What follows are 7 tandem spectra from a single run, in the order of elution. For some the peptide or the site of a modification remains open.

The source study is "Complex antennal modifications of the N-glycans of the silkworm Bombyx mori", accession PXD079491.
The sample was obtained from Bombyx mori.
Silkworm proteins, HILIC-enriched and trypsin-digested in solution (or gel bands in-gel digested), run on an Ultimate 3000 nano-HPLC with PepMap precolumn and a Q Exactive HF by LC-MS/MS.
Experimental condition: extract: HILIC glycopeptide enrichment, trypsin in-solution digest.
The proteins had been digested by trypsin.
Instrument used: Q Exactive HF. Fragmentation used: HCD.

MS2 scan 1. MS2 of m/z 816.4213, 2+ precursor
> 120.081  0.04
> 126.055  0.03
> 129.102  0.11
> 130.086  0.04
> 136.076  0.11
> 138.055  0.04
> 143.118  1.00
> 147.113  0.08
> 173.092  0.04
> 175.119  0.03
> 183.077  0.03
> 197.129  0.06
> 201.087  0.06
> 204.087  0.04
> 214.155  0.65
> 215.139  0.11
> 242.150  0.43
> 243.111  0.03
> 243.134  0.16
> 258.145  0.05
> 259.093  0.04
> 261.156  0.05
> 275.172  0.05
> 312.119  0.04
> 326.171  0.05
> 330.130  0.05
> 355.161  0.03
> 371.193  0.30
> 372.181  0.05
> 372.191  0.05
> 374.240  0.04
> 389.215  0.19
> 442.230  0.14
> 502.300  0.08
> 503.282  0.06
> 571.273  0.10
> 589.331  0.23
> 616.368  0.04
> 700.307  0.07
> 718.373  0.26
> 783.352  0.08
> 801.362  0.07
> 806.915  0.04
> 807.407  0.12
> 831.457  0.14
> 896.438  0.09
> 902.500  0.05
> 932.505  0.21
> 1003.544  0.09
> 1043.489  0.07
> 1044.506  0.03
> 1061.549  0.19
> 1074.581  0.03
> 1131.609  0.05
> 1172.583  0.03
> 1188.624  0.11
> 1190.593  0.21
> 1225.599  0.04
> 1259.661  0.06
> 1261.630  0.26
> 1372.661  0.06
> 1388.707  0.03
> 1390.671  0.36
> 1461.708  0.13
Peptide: (+57.02)-LAEAEETIESLNQK 70%
Neutral mass: 1630.828 Da
Fragment ions: a_1 at 143.118, a_2 at 214.155, b_2 at 242.150, y_12 at 1390.671, b_3 at 371.193, y_11 at 1261.630, y_6 at 718.373, y_5 at 589.331, y_10 at 1190.593, y_8 at 932.505, y_3 at 389.215, y_9 at 1061.549, internal IE at 243.134, y_7 at 831.457, b_4 at 442.230, y_13 at 1461.708, precursor-H2O²⁺ at 807.407, internal TI at 215.139, y_1-H2O at 129.102, b_5 at 571.273, b_8-H2O at 896.438, b_7-H2O at 783.352, y_1 at 147.113, y_4 at 502.300, b_9 at 1043.489, b_7 at 801.362, y_12-H2O at 1372.661, internal AE at 201.087, internal TI-H2O at 197.129, internal EAE at 330.130, y_2-NH3 at 258.145, y_2 at 275.172, y_3-NH3 at 372.191, b_11-H2O at 1225.599, internal EE at 259.093, y_1-NH3 at 130.086, internal EAE-H2O at 312.119, internal AE-CO at 173.092, y_10-H2O at 1172.583, internal AE-H2O at 183.077, internal NQ at 243.111

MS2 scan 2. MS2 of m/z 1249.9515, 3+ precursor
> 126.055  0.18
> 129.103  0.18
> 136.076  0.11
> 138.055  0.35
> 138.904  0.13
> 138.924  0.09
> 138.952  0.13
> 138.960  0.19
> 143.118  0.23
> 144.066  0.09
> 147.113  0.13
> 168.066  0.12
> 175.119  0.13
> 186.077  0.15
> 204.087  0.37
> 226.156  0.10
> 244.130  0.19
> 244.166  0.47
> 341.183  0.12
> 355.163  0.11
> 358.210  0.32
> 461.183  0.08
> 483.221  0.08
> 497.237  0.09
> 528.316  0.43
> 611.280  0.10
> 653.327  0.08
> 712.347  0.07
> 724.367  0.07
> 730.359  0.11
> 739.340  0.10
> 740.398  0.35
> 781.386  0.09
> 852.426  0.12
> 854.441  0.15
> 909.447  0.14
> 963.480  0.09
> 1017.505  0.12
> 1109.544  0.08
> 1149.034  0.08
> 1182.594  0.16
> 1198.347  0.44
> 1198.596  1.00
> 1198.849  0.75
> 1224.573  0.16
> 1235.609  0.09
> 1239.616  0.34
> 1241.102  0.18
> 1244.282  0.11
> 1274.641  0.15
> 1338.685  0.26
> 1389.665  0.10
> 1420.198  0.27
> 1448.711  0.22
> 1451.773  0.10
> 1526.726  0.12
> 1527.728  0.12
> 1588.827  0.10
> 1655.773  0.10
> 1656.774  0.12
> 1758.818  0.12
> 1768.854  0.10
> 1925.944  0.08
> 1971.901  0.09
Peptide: (+57.02)-LPEQQQQPGSQGQEHETTVHIVGPFYSVQSAQR 30%
Neutral mass: 3746.833 Da
Fragment ions: y_21-NH3²⁺ at 1198.596, y_11 at 1239.616, y_26²⁺ at 1420.198, y_12 at 1338.685, a_1 at 143.118, y_10 at 1182.594, b_7 at 909.447, y_1 at 175.119, imm Y at 136.076, internal PEQ at 355.163, internal PEQQQQ at 739.340, y_14 at 1588.827, y_13 at 1451.773, internal PEQQQ at 611.280, b_6 at 781.386, y_22²⁺ at 1235.609, b_20²⁺ at 1149.034, b_5 at 653.327, internal PEQQ at 483.221

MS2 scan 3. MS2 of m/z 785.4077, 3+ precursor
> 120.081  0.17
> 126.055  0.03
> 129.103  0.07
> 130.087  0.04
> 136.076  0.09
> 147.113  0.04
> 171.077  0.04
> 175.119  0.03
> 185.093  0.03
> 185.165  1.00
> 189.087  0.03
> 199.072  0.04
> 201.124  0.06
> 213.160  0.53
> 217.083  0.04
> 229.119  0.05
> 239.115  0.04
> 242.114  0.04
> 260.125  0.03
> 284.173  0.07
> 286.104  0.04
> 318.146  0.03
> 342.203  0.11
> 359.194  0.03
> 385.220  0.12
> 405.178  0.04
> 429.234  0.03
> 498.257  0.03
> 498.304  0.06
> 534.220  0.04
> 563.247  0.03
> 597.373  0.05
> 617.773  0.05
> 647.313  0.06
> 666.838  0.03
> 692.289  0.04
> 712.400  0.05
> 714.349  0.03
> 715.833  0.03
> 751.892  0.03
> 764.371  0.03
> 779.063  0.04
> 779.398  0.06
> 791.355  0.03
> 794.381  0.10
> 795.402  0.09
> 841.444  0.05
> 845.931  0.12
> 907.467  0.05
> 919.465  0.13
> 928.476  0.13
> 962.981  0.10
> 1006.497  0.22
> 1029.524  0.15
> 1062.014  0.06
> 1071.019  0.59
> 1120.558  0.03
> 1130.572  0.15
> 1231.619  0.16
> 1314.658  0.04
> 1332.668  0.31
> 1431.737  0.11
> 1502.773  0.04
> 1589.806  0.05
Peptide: LVESSFTSAVTTTTSEDVITHK as its M+1 isotope 99%
Explained intensity: 88%; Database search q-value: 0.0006; Neutral mass: 2353.201 Da (M+1 peak)
Fragment ions: a_2 at 185.165, y_20²⁺ at 1071.019, b_2 at 213.160, y_12 at 1332.668, y_19²⁺ at 1006.497, imm F at 120.081, y_11 at 1231.619, y_9 at 1029.524, y_10 at 1130.572, y_17²⁺ at 919.465, y_8 at 928.476, y_16²⁺ at 845.931, y_3 at 385.220, y_13 at 1431.737, b_3 at 342.203, y_18²⁺ at 962.981, y_15²⁺ at 795.402, y_1-H2O at 129.103, y_2 at 284.173, precursor-NH3³⁺ at 779.398, y_4 at 498.304, y_20-H2O²⁺ at 1062.014, internal VT at 201.124, internal VE at 229.119, y_7 at 841.444, y_6 at 712.400, y_5 at 597.373, y_15 at 1589.806, y_14 at 1502.773, y_1 at 147.113, internal TSA-H2O at 242.114, internal TS-H2O at 171.077, precursor-H2O³⁺ at 779.063, internal TH at 239.115, y_1-NH3 at 130.087, internal ES-H2O at 199.072, y_12-H2O at 1314.658, internal ES at 217.083, b_5-H2O at 498.257, y_21²⁺ at 1120.558, y_12²⁺ at 666.838, internal TS at 189.087, b_4 at 429.234, y_20³⁺ at 714.349, y_14²⁺ at 751.892, internal TSAV at 359.194, internal TSA at 260.125

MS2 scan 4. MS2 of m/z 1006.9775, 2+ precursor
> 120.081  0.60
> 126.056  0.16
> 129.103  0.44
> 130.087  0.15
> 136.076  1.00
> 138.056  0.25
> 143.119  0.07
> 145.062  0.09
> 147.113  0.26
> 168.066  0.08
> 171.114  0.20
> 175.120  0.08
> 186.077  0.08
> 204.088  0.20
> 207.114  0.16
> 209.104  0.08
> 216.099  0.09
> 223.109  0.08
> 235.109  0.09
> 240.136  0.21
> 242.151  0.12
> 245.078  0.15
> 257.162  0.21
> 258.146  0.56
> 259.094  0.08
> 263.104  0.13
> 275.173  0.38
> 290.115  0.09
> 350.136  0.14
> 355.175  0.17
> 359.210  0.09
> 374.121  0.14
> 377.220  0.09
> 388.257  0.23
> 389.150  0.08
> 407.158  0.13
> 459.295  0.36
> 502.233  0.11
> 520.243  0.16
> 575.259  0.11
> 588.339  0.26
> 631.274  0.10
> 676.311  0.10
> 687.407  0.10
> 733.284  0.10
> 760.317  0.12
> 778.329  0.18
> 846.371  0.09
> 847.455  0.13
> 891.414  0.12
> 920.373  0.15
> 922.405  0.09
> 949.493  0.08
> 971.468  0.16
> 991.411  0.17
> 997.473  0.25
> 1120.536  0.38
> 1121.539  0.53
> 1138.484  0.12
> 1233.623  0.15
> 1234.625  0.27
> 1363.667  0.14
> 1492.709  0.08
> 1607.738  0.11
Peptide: LGSFDEEIDGTC(+57.02)VEAIQK as its M+2 isotope 99%
Explained intensity: 63%; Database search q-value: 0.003; Neutral mass: 2011.940 Da (M+2 peak)
Fragment ions: imm F at 120.081, b_3 at 258.146, y_10 isotope at 1121.539, y_1-H2O at 129.103, y_2 at 275.173, y_10 at 1120.536, y_4 at 459.295, y_11 isotope at 1234.625, y_5 at 588.339, y_1 at 147.113, y_3 at 388.257, y_2-H2O at 257.162, b_3-H2O at 240.136, b_2 at 171.114, b_7 at 778.329, b_5 at 520.243, internal SF-CO at 207.114, internal DE at 245.078, y_11 at 1233.623, y_1-NH3 at 130.087, internal DEE at 374.121, internal SFD at 350.136, internal FD at 263.104, internal GSFD at 407.158, b_8 at 891.414, b_7-H2O at 760.317, internal IQ at 242.151, b_5-H2O at 502.233, b_6-H2O at 631.274, y_6 at 687.407, internal SF at 235.109, internal GS at 145.062, internal C(+57.02)VE at 389.150, internal EE at 259.094, a_2 at 143.119

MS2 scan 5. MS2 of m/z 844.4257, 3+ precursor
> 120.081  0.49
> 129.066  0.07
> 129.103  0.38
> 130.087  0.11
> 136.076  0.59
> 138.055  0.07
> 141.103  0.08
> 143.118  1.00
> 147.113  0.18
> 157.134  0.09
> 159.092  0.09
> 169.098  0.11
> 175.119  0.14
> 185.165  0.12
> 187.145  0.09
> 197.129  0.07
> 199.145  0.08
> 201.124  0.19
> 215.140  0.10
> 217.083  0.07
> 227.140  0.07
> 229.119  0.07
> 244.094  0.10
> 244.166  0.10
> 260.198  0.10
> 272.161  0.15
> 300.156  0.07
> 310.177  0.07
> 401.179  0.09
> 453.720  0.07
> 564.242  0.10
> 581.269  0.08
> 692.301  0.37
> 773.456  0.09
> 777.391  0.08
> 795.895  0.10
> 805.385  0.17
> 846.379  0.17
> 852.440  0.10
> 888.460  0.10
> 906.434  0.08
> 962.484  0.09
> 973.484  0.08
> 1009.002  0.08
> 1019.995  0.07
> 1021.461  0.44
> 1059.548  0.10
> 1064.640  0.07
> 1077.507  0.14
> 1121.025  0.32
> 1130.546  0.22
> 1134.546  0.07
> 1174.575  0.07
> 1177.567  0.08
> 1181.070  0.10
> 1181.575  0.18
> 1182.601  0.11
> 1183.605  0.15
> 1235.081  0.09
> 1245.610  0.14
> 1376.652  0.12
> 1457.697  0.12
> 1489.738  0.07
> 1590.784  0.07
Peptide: (+57.02)-ITDQAFDILGFTQEEKDNVYK 20%; (+57.02)-LTDQAFDILGFTQEEKDNVYK 20%
The I/L forms fit the peaks equally well.
Neutral mass: 2530.255 Da
Fragment ions under the best match: a_1 at 143.118, imm Y at 136.076, imm F at 120.081, y_1-H2O at 129.103, y_19²⁺ at 1130.546, y_20²⁺ isotope at 1181.575, y_1 at 147.113, b_2 at 272.161, y_12 at 1457.697, y_1-NH3 at 130.087, a_2 at 244.166, y_20²⁺ at 1181.070, y_16²⁺ at 973.484, y_17²⁺ at 1009.002, b_13-H2O at 1489.738, y_9-H2O at 1134.546, y_2 at 310.177

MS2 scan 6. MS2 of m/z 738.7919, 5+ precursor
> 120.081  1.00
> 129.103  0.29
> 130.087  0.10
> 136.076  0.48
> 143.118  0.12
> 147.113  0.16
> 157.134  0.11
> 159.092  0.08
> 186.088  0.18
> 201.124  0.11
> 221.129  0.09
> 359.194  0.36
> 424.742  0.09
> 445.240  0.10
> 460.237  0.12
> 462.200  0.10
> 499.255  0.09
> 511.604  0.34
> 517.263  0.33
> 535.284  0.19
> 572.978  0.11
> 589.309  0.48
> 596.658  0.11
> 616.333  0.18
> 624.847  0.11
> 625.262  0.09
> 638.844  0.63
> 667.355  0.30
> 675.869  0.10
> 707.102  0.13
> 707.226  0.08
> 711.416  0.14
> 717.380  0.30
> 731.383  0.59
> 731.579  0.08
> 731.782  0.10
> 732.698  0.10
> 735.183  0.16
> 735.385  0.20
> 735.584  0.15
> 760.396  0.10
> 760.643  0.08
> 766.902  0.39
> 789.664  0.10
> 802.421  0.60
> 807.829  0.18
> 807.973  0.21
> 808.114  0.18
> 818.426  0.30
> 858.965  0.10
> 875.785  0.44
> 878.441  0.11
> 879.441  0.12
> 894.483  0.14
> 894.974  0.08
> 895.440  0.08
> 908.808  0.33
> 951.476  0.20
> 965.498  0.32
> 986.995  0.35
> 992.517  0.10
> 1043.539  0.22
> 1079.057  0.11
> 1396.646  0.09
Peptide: RGDAVLVHAGSGGVGQAAIAIALHAGC(+57.02)DVFTTVGTPDK as its M+1 isotope 99%
Explained intensity: 76%; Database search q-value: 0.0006; Neutral mass: 3688.923 Da (M+1 peak)
Fragment ions: imm F at 120.081, b_14²⁺ at 638.844, b_18²⁺ at 802.421, b_16²⁺ at 731.383, b_13²⁺ at 589.309, b_28³⁺ at 875.785, b_17²⁺ at 766.902, y_3 at 359.194, y_19²⁺ at 986.995, b_17³⁺ at 511.604, y_5 at 517.263, b_29³⁺ at 908.808, y_9 at 965.498, y_7 at 717.380, b_15²⁺ at 667.355, y_8 at 818.426, y_1-H2O at 129.103, y_20²⁺ at 1043.539, y_18²⁺ at 951.476, precursor-NH3⁵⁺ isotope at 735.385, b_18³⁺ at 535.284, internal GQ at 186.088, y_6 at 616.333, y_1 at 147.113, precursor-NH3⁵⁺ at 735.183, precursor-NH3⁵⁺ 2nd isotope at 735.584, b_20²⁺ at 894.483, b_7 at 711.416, y_4 at 460.237, internal TV at 201.124, y_21²⁺ at 1079.057, b_20³⁺ at 596.658, b_19³⁺ at 572.978, y_1-NH3 at 130.087, b_19²⁺ at 858.965, b_15³⁺ at 445.240, b_8²⁺ at 424.742, y_13 at 1396.646

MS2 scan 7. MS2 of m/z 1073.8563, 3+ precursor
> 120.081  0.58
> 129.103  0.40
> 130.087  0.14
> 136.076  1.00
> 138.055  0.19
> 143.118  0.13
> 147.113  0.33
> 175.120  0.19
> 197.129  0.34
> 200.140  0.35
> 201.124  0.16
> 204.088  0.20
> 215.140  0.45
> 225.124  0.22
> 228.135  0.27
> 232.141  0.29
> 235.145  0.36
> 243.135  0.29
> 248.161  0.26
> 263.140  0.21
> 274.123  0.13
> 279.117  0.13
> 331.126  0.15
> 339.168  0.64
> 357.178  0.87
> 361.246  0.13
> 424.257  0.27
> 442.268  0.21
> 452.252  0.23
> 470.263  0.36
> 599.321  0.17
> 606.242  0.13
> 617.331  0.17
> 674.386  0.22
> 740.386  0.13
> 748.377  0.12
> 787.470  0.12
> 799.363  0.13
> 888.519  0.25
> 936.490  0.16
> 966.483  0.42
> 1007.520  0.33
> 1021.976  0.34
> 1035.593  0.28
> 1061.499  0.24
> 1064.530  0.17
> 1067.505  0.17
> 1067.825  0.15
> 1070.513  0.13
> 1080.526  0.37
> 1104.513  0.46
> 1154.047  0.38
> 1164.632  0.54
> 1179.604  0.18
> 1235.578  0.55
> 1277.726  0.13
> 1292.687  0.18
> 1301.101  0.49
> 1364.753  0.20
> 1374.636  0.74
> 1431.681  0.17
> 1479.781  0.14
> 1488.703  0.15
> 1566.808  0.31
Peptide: ELNIFMYVSNEEDFGHLVNPETYDITK as its M+2 isotope 99%
Explained intensity: 68%; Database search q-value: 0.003; Neutral mass: 3218.547 Da (M+2 peak)
Fragment ions: imm Y at 136.076, b_3 at 357.178, y_23²⁺ at 1374.636, b_3-H2O at 339.168, imm F at 120.081, y_21²⁺ at 1235.578, y_22²⁺ at 1301.101, y_19²⁺ at 1104.513, a_2 at 215.140, y_8 at 966.483, y_1-H2O at 129.103, y_20²⁺ at 1154.047, y_9 at 1080.526, internal YV-CO at 235.145, b_4 at 470.263, internal LN-CO at 200.140, y_1 at 147.113, b_2 at 243.135, internal LN at 228.135, internal LVNP at 424.257, y_2 at 248.161, b_4-H2O at 452.252, b_2-H2O at 225.124, internal YV at 263.140, a_4 at 442.268, y_10 at 1179.604, y_11 at 1292.687, b_5 at 617.331, precursor-NH3³⁺ at 1067.505, b_5-H2O at 599.321, internal SNE at 331.126, y_1-NH3 at 130.087, internal PETYD at 606.242, y_6 at 740.386, y_3 at 361.246, internal FM at 279.117, b_6 at 748.377